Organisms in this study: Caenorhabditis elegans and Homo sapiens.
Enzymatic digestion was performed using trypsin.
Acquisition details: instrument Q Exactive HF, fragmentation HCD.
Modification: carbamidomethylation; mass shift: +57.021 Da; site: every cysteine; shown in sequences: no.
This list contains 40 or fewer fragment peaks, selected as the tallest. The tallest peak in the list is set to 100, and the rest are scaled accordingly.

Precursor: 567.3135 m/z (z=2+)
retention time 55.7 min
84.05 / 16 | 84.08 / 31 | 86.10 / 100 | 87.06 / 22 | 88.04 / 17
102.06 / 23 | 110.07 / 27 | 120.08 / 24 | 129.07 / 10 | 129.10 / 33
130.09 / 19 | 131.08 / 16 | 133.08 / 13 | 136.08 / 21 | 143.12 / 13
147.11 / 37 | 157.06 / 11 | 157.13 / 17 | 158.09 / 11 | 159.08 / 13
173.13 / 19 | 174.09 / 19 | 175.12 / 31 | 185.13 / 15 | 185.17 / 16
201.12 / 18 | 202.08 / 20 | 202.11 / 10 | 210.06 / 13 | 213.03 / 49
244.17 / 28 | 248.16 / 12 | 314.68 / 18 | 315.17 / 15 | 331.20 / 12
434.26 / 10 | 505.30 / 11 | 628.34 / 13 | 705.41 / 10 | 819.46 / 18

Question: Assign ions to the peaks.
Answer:
147.11 y1
434.26 y4
505.30 y5
705.41 y7
819.46 y8
202.08 b2
315.17 b3
129.10 y1-18
130.09 y1-17
87.06 a1
174.09 a2
84.08 K-17 immonium
86.10 L/I immonium

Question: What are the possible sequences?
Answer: NSLNTVASTVK
Estimated confidence: 99%